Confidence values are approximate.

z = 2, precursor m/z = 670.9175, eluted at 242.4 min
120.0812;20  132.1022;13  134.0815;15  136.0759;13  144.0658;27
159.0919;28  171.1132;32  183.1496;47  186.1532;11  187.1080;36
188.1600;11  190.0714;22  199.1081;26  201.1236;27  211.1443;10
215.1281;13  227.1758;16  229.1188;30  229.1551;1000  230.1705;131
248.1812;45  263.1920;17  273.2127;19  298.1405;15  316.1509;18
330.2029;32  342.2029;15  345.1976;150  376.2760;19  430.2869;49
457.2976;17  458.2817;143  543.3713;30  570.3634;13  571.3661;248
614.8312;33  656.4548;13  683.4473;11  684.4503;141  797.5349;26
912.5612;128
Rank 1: [TMT6plex]-DILLLDVTPL
Confidence: 0.50
Other possibilities: [TMT6plex]-DLLLLDVTPL - 0.50
The I/L forms fit the peaks equally well.
Precursor neutral mass: 1339.820 Da
Marked peaks, taking the likeliest candidate: y1 = 132.1022; y2 = 229.1551; y3 = 330.2029; b1 = 345.1976; b2 = 458.2817; b3 = 571.3661; b4 = 684.4503; b5 = 797.5349; b6 = 912.5612; y2-18 = 211.1443; a2 = 430.2869; a3 = 543.3713; a4 = 656.4548; internal TP-28 = 171.1132; internal TP = 199.1081; internal VT = 201.1236; internal IL = 227.1758; internal LD = 229.1188; internal DVT-18 = 298.1405; internal DVT = 316.1509; internal LLD = 342.2029; cleaved tag = 230.1705

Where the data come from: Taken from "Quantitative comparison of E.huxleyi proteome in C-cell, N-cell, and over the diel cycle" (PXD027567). Derived from Emiliania huxleyi. Proteins were cut into peptides with trypsin. The instrument in this experiment was Q Exactive HF; ions were fragmented by HCD.